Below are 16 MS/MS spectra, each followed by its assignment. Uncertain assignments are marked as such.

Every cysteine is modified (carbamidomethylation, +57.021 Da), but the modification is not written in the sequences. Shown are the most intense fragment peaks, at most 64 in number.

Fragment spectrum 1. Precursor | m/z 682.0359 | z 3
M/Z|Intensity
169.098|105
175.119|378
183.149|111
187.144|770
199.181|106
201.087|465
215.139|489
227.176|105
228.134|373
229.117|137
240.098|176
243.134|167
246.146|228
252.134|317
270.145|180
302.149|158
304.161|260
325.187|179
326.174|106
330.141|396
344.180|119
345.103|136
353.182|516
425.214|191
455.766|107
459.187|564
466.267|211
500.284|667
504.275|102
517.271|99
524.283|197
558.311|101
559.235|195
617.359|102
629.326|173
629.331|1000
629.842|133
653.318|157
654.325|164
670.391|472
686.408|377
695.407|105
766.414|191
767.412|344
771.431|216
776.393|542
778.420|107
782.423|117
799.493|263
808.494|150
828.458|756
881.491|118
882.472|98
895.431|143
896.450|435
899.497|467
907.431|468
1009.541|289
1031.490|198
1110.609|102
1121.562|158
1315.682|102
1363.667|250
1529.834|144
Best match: LNFSPLGACALAGTGLPIDR as its M+1 isotope
Chance of being right: 0.90
Order not shown by the fragments: L1-N2, F3-A10, G15-L16, P17-D19
Identified fragments:
mz,ion
175.119,y1+
228.134,b2+
326.174,internal PID
500.284,y4+
670.391,y6+
771.431,y7+
782.423,b8-H2O+
828.458,y8+
881.491,y9-H2O+
882.472,y9-NH3+
899.497,y9+
1031.490,b10+

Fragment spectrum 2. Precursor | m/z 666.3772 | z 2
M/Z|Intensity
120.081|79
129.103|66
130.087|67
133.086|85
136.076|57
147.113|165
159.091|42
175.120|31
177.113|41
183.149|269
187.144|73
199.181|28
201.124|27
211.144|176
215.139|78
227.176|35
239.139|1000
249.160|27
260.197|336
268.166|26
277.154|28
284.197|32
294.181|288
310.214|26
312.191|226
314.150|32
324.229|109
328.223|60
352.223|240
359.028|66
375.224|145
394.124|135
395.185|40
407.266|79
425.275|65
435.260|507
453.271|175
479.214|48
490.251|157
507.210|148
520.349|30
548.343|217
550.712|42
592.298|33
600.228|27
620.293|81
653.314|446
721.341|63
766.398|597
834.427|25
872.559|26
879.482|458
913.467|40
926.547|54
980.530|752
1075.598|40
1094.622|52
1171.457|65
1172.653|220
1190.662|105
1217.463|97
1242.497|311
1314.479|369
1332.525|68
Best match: (fo)-IPLTLIYDDIK
Chance of being right: 0.90
Order not shown by the fragments: none
Identified fragments:
mz,ion
129.103,y1-H2O+
130.087,y1-NH3+
136.076,imm. Y
147.113,y1+
187.144,internal LT-CO
199.181,internal LI-CO
211.144,a2+
215.139,internal LT
227.176,internal LI
239.139,b2+
249.160,internal IY-CO
260.197,y2+
277.154,internal IY
294.181,internal PLT-H2O
310.214,internal LTL-H2O
312.191,internal PLT
324.229,a3+
328.223,internal LTL
352.223,b3+
375.224,y3+
394.124,internal YDD
425.275,a4+
435.260,b4-H2O+
453.271,b4+
490.251,y4+
507.210,internal IYDD
548.343,b5-H2O+
653.314,y5+
766.398,y6+
879.482,y7+
980.530,y8+
1075.598,y9-H2O+
1172.653,y10-H2O+
1190.662,y10+

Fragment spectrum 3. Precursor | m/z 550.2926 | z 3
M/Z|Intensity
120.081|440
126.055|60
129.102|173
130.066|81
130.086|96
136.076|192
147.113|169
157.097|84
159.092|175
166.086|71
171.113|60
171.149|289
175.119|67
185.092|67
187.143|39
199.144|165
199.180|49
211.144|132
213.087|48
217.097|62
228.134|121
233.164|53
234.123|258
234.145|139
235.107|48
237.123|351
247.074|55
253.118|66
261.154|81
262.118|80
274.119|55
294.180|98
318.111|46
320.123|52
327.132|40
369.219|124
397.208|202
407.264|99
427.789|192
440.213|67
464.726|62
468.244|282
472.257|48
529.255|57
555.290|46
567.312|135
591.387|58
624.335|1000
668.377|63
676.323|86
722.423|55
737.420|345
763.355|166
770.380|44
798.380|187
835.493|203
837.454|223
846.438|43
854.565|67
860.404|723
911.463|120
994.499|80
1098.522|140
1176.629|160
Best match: VVWSPDGGLLGVAYSK as its M+1 isotope
Chance of being right: 0.99
Order not shown by the fragments: W3-S4, P5-G8
Identified fragments:
mz,ion
129.102,y1-H2O+
130.086,y1-NH3+
136.076,imm. Y
147.113,y1+
157.097,internal GV
159.092,imm. W
171.113,internal GL
171.149,a2+
185.092,internal SP
199.144,b2+
213.087,internal PD
228.134,internal GGL
234.145,y2+
235.107,internal AY
274.119,internal WS
327.132,internal PDGG
397.208,y3+
440.213,internal PDGGL
468.244,y4+
472.257,b4+
567.312,y5+
624.335,y6+
737.420,y7+
770.380,a8+
798.380,b8+
911.463,b9+
1176.629,y12+

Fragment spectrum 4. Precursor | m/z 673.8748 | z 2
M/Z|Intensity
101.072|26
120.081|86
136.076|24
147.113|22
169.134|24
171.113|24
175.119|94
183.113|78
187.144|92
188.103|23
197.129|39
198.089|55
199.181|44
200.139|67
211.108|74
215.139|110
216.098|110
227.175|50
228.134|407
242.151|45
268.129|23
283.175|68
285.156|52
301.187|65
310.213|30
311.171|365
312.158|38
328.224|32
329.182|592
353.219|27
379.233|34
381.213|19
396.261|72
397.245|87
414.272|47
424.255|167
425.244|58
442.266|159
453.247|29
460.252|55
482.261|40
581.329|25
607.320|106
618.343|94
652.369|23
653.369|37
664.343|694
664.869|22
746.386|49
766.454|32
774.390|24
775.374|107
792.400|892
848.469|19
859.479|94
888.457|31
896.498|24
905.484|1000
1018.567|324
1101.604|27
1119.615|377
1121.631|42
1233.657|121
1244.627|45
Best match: INTLLQGFS(fo)GIR
Chance of being right: 0.85
Close rivals: something unlisted (prob. 0.15)
Order not shown by the fragments: S9-I11
Identified fragments:
mz,ion
101.072,imm. Q
120.081,imm. F
171.113,internal GI
175.119,y1+
187.144,internal TL-CO
188.103,internal NT-CO
197.129,internal TL-H2O
198.089,internal NT-H2O
199.181,internal LL-CO
200.139,a2+
211.108,b2-NH3+
215.139,internal TL
216.098,internal NT
227.175,internal LL
228.134,b2+
242.151,internal LQ
301.187,a3+
310.213,internal TLL-H2O
311.171,b3-H2O+
312.158,b3-NH3+
328.224,internal TLL
329.182,b3+
414.272,a4+
424.255,b4-H2O+
425.244,b4-NH3+
442.266,b4+
453.247,y8++
460.252,y4+
607.320,y5+
664.343,y6+
664.869,precursor-H2O++
774.390,y7-H2O+
775.374,y7-NH3+
792.400,y7+
888.457,y8-NH3+
905.484,y8+
1018.567,y9+
1101.604,y10-H2O+
1119.615,y10+
1233.657,y11+

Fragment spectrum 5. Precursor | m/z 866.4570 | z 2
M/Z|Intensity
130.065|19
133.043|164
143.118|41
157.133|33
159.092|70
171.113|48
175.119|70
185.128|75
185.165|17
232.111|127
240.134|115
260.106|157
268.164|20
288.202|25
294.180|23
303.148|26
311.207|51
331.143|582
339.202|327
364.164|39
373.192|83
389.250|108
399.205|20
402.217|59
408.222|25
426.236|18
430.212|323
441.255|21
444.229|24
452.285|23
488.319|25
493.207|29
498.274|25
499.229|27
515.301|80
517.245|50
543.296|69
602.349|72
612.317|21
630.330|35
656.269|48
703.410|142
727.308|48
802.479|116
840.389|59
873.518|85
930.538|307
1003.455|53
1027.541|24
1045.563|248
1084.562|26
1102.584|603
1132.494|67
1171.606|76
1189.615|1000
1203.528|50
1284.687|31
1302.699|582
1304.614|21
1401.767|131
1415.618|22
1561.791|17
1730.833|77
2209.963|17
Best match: GICVLSGN(deam)GAVTNVTIR
Chance of being right: 0.99
Order not shown by the fragments: G1-I2, T12-N13
Identified fragments:
mz,ion
133.043,imm. C(cam)
143.118,a2+
171.113,b2+
175.119,y1+
232.111,internal CV-CO
260.106,internal CV
288.202,y2+
303.148,a3+
331.143,b3+
373.192,internal ICV
389.250,y3+
402.217,a4+
430.212,b4+
488.319,y4+
515.301,a5+
543.296,b5+
612.317,b6-H2O+
630.330,b6+
703.410,y6+
802.479,y7+
873.518,y8+
930.538,y9+
1045.563,y10+
1102.584,y11+
1171.606,y12-H2O+
1189.615,y12+
1284.687,y13-H2O+
1302.699,y13+
1401.767,y14+
1561.791,y15+

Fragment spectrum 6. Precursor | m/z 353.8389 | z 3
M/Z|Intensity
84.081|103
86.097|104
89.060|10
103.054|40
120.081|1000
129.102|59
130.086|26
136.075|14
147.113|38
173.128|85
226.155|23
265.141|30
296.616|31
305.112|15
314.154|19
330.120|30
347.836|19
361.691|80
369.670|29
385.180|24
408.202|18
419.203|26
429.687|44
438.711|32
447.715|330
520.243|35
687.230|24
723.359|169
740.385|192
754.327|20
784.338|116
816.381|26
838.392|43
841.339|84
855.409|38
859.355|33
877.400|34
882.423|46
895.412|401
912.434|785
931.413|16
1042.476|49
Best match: FGDISELIK with a calcium ion in place of two protons (+37.947 Da); the site is not settled
Chance of being right: 0.90
Identified fragments:
mz,ion
84.081,imm. K-NH3
86.097,imm. L/I
120.081,imm. F
129.102,y1-H2O+
130.086,y1-NH3+
147.113,y1+
314.154,y5++
347.836,precursor-H2O+++
361.691,y6-H2O++
419.203,y7-H2O++
447.715,y8-H2O++
520.243,b5+
687.230,b6+
723.359,y6-NH3+
740.385,y6+
838.392,y7-NH3+
855.409,y7+
895.412,y8-NH3+
912.434,y8+

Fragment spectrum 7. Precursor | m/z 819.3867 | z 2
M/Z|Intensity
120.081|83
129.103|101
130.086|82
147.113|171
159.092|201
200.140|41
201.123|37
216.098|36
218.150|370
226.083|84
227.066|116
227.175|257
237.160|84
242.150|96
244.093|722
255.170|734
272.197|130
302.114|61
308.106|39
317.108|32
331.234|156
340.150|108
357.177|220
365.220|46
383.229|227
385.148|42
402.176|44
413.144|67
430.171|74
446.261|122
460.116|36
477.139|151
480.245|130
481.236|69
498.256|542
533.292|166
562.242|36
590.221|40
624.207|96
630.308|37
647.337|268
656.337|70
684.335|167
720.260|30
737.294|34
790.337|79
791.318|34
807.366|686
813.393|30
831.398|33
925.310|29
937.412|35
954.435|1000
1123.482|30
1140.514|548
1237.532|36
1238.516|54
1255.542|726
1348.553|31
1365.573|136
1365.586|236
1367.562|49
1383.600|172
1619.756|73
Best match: (fo)-LIQDWFCNSDIAK
Chance of being right: 0.75
Close rivals: something unlisted (prob. 0.25)
Identified fragments:
mz,ion
120.081,imm. F
129.103,y1-H2O+
130.086,y1-NH3+
147.113,y1+
159.092,imm. W
200.140,y2-H2O+
201.123,y2-NH3+
216.098,internal QD-CO
218.150,y2+
227.175,a2+
237.160,b2-H2O+
242.150,internal IQ
244.093,internal QD
255.170,b2+
302.114,internal DW
308.106,internal FC
317.108,internal NSD
331.234,y3+
357.177,internal IQD
365.220,b3-H2O+
383.229,b3+
430.171,internal QDW
446.261,y4+
477.139,internal CNSD
480.245,b4-H2O+
498.256,b4+
533.292,y5+
562.242,y9-NH3++
630.308,y6-NH3+
647.337,y6+
656.337,a5+
684.335,b5+
790.337,y7-NH3+
807.366,y7+
813.393,b6-H2O+
831.398,b6+
937.412,y8-NH3+
954.435,y8+
1123.482,y9-NH3+
1140.514,y9+
1237.532,y10-H2O+
1238.516,y10-NH3+
1255.542,y10+
1365.586,y11-H2O+
1383.600,y11+

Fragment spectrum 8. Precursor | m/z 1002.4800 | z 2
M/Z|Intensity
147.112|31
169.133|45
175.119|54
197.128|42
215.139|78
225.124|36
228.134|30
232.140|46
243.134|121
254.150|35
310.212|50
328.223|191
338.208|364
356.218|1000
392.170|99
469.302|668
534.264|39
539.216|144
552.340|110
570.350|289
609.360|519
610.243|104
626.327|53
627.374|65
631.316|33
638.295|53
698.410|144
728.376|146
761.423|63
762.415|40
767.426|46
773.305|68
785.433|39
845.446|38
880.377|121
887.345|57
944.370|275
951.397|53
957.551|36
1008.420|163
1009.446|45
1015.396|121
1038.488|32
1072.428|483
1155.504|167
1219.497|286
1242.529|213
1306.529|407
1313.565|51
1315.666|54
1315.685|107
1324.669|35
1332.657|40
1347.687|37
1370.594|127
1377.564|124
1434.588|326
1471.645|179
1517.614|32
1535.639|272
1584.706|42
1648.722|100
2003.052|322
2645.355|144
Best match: (fo)-ITIITGASFGAGNYAM(ox)CGR
Chance of being right: 0.85
Close rivals: something unlisted (prob. 0.15)
Order not shown by the fragments: I1-T2, G10-A11, A15-M16
Identified fragments:
mz,ion
175.119,y1+
215.139,a2+
225.124,b2-H2O+
232.140,y2+
243.134,b2+
328.223,a3+
338.208,b3-H2O+
356.218,b3+
392.170,y3+
469.302,b4+
552.340,b5-H2O+
570.350,b5+
609.360,b6-H2O+
610.243,y5+
627.374,b6+
698.410,b7+
767.426,b8-H2O+
773.305,y6+
785.433,b8+
880.377,y8-CH4SO+
887.345,y7+
944.370,y8+
1072.428,y10+
1155.504,y11-CH4SO+
1219.497,y11+
1242.529,y12-CH4SO+
1306.529,y12+
1313.565,y13-CH4SO+
1370.594,y14-CH4SO+
1377.564,y13+
1434.588,y14+
1471.645,y15-CH4SO+
1517.614,y15-H2O+
1535.639,y15+
1648.722,y16+

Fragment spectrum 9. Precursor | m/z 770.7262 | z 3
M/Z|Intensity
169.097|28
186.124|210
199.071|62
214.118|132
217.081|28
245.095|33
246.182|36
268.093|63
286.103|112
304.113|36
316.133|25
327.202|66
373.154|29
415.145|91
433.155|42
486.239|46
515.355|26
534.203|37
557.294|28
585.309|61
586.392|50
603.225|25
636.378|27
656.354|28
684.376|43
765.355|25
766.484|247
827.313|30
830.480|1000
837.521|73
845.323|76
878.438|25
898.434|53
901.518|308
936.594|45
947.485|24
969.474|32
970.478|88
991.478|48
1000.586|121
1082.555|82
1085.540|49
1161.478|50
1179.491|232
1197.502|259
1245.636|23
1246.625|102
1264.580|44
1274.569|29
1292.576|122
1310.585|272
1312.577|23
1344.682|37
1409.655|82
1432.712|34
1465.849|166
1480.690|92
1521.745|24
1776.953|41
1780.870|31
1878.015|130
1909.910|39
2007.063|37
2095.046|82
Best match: (fo)-TSSETSSHPPGTIVAPM(ox)AGLVVK
Chance of being right: 0.45
Close rivals: TS(fo)SETSSHPPGTIVAPM(ox)AGLVVK (prob. 0.25); T(fo)SSETSSHPPGTIVAPM(ox)AGLVVK (prob. 0.15)
Identified fragments, assuming the first:
mz,ion
169.097,internal AP
199.071,b2-H2O+
217.081,b2+
245.095,internal PM(ox)
246.182,y2+
286.103,b3-H2O+
304.113,b3+
316.133,internal APM(ox)
373.154,internal PM(ox)AG
415.145,b4-H2O+
433.155,b4+
486.239,internal PM(ox)AGL
515.355,y5+
534.203,b5+
585.309,internal PM(ox)AGLV
586.392,y6+
603.225,b6-H2O+
636.378,y13++
766.484,y8-CH4SO+
827.313,b8-H2O+
830.480,y8+
837.521,y9-CH4SO+
845.323,b8+
901.518,y9+
936.594,y10-CH4SO+
1000.586,y10+
1082.555,y22-NH3++
1179.491,b12-H2O+
1197.502,b12+
1292.576,b13-H2O+
1310.585,b13+
1409.655,b14+
1465.849,y15+
1480.690,b15+
1776.953,y18+
1878.015,y19+
2007.063,y20+

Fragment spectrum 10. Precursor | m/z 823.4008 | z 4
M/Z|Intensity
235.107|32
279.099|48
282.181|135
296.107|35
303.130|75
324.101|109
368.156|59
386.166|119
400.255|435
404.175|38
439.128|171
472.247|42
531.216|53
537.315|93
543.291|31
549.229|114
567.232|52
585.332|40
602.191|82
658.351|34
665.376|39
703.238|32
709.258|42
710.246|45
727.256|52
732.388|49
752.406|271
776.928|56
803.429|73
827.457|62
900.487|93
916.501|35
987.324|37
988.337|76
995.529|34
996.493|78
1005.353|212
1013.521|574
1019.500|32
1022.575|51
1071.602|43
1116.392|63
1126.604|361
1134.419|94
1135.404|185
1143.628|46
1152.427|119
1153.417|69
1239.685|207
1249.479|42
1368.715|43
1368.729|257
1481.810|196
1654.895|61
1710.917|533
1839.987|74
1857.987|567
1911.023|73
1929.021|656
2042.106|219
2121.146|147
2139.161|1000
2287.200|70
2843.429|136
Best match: SNTTYCYDFPLAFGTALELLW(kyn)ASQHPGVK
Chance of being right: 0.90
Order not shown by the fragments: S1-T3, Y5-D8, W21-A22, P26-K29
Identified fragments:
mz,ion
279.099,internal YD
282.181,internal PLA
296.107,internal YC-CO
303.130,b3+
324.101,internal YC
386.166,b4-H2O+
400.255,y4+
404.175,b4+
439.128,internal CYD
537.315,y5+
549.229,b5-H2O+
602.191,internal YCYD
665.376,y6+
709.258,b6-H2O+
710.246,b6-NH3+
752.406,y7+
776.928,y14++
827.457,y15++
988.337,b8-NH3+
996.493,y9-NH3+
1005.353,b8+
1013.521,y9+
1126.604,y10+
1134.419,b9-H2O+
1135.404,b9-NH3+
1143.628,y21++
1152.427,b9+
1239.685,y11+
1249.479,b10+
1368.729,y12+
1481.810,y13+
1710.917,y16+
1839.987,y17-H2O+
1857.987,y17+
1911.023,y18-H2O+
1929.021,y18+
2042.106,y19+
2121.146,y20-H2O+
2139.161,y20+

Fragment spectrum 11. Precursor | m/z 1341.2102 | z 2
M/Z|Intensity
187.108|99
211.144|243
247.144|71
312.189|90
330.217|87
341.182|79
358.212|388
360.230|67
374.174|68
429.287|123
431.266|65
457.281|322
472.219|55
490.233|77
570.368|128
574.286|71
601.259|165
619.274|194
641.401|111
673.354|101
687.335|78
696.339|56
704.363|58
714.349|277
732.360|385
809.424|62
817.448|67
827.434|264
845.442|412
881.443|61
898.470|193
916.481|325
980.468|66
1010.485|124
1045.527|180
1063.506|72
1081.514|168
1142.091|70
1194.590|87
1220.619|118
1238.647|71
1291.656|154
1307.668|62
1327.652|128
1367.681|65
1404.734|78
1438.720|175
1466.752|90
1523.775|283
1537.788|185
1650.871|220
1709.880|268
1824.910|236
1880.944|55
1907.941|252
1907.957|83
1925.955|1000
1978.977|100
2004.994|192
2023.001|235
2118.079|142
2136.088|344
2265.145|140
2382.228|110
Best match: SGTIMELLAED(-h2o)GKPVSVDTPLFVIAP
Chance of being right: 0.80
Close rivals: something unlisted (prob. 0.20)
Identified fragments:
mz,ion
187.108,y2+
211.144,internal PL
247.144,internal FV
341.182,b4-H2O+
358.212,internal PLF
360.230,internal LFV
374.174,internal IME
431.266,internal FVIA
457.281,internal PLFV
472.219,b5-H2O+
490.233,b5+
570.368,internal PLFVI
601.259,b6-H2O+
619.274,b6+
641.401,internal PLFVIA
704.363,a7+
714.349,b7-H2O+
732.360,b7+
817.448,a8+
827.434,b8-H2O+
845.442,b8+
898.470,b9-H2O+
916.481,b9+
1045.527,b10+
1142.091,b22++
1327.652,b13+
1523.775,b15+
1709.880,b17+
1824.910,b18+
1907.941,b19-H2O+
1925.955,b19+
2004.994,b20-H2O+
2023.001,b20+
2118.079,b21-H2O+
2136.088,b21+
2265.145,b22-H2O+
2382.228,b23+

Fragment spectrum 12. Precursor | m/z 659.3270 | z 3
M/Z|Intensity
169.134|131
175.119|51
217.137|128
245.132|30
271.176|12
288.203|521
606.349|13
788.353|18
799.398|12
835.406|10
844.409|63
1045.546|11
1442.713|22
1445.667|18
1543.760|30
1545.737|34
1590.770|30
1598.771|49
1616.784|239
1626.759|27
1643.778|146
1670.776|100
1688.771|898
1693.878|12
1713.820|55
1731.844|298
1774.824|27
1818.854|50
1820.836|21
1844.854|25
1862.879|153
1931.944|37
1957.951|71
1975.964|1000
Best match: LMSTTFLVAICQAVDLR + a calcium ion in place of two protons (+37.947 Da) (site open)
Chance of being right: 0.40
Close rivals: something unlisted (prob. 0.60)
Identified fragments:
mz,ion
175.119,y1+
217.137,a2+
245.132,b2+
271.176,y2-NH3+
288.203,y2+
1442.713,y12+
1543.760,y13+
1688.771,b15+
1713.820,y15-H2O+
1731.844,y15+
1862.879,y16+
1975.964,precursor+

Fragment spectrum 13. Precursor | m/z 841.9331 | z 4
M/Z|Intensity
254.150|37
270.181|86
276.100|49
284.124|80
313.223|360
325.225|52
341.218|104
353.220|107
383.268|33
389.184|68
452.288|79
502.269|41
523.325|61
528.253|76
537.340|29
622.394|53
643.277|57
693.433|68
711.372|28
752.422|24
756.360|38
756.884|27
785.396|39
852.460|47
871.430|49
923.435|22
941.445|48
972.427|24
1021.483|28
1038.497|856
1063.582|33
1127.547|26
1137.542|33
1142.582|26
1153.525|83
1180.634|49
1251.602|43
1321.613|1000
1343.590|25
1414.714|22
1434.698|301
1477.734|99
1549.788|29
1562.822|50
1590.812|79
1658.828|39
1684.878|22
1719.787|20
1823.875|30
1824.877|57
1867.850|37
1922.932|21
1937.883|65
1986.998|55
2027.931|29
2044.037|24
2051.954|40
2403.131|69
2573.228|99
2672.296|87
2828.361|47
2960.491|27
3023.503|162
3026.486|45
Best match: not identified

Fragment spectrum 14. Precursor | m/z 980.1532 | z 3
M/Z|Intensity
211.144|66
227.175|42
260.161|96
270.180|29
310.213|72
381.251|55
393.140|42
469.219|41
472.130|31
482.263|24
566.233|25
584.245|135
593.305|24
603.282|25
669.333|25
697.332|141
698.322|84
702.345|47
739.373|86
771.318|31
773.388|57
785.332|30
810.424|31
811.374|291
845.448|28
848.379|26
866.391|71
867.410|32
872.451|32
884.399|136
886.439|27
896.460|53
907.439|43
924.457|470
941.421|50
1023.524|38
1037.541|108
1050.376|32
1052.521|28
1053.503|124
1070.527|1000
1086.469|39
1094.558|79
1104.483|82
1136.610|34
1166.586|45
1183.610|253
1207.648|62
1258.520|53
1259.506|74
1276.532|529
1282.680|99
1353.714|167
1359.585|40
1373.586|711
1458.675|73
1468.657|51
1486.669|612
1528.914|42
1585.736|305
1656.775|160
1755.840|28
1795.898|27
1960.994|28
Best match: LLSDDGD(-h2o)SVGYGDPLVAVLPSFHDINIQ
Chance of being right: 0.30
Close rivals: LLSDD(-h2o)GDSVGYGDPLVAVLPSFHDINIQ (prob. 0.25); LLSD(-h2o)DGDSVGYGDPLVAVLPSFHDINIQ (prob. 0.25); something unlisted (prob. 0.20)
Identified fragments, assuming the first:
mz,ion
211.144,internal PL
227.175,b2+
260.161,y2+
270.180,internal VAV
310.213,internal PLV
381.251,internal PLVA
393.140,internal GYGD
469.219,internal PSFH
584.245,internal PSFHD
697.332,internal PSFHDI
739.373,y6+
785.332,b8+
866.391,b9-H2O+
884.399,b9+
886.439,y7+
941.421,b10+
1052.521,y9-H2O+
1053.503,y9-NH3+
1070.527,y9+
1086.469,b11-H2O+
1104.483,b11+
1166.586,y10-NH3+
1183.610,y10+
1258.520,b13-H2O+
1276.532,b13+
1282.680,y11+
1353.714,y12+
1373.586,b14+
1458.675,a15+
1468.657,b15-H2O+
1486.669,b15+
1585.736,b16+
1656.775,b17+
1755.840,b18+

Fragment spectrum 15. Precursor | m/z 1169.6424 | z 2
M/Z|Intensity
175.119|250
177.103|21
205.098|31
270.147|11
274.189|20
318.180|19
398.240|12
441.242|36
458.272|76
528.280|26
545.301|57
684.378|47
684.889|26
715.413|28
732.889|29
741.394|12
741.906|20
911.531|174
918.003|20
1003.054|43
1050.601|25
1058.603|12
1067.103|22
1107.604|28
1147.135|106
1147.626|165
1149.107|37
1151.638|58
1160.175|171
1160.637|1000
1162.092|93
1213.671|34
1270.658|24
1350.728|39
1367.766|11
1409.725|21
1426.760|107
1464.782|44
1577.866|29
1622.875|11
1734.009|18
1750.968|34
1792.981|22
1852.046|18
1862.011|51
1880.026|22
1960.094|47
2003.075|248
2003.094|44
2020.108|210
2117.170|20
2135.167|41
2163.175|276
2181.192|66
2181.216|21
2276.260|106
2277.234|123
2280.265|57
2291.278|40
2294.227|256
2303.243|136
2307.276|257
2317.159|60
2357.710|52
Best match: GFLPATGVLNHYRPVAVSPSVR as its M+1 isotope
Chance of being right: 0.99
Order not shown by the fragments: P4-A5, G7-L9, P14-V15, A16-V17, P19-S20
Identified fragments:
mz,ion
175.119,y1+
177.103,a2+
205.098,b2+
270.147,internal PAT
274.189,y2+
318.180,b3+
441.242,y4-NH3+
458.272,y4+
528.280,y5-NH3+
545.301,y5+
684.378,y12++
715.413,y7+
732.889,y13-NH3++
741.394,y13++
911.531,y9+
918.003,y17-NH3++
1050.601,y10-NH3+
1058.603,y20-NH3++
1067.103,y20++
1107.604,b11+
1160.637,precursor-NH3++
1213.671,y11-NH3+
1270.658,b12+
1350.728,y12-NH3+
1367.766,y12+
1409.725,b13-NH3+
1426.760,b13+
1464.782,y13-NH3+
1577.866,y14-NH3+
1622.875,b15+
1750.968,y16+
1792.981,b17+
1852.046,y17+
1862.011,b18-H2O+
1880.026,b18+
2003.075,y19-NH3+
2020.108,y19+
2135.167,a21+
2163.175,b21+
2280.265,y21+

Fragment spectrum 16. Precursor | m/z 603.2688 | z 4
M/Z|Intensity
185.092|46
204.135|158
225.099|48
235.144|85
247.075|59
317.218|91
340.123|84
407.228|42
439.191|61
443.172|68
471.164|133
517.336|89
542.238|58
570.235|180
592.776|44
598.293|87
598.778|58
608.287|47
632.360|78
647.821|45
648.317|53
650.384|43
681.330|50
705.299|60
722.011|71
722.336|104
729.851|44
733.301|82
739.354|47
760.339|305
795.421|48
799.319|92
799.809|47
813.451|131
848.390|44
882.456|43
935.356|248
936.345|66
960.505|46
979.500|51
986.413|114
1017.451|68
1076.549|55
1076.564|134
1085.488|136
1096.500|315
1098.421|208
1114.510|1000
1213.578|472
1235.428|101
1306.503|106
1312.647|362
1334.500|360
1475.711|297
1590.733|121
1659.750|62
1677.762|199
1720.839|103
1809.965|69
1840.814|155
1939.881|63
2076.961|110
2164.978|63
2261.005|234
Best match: not identified

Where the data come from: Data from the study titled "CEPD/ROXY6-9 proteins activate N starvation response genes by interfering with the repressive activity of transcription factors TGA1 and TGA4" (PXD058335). organism=Arabidopsis thaliana. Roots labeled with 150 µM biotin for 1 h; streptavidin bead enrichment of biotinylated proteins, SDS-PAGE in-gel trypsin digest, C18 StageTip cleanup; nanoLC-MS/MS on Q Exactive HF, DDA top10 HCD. The peptides result from digestion with trypsin. The instrument in this experiment was Q Exactive HF. Processing: isotope clusters collapsed and converted to charge 1; other peaks left as measured.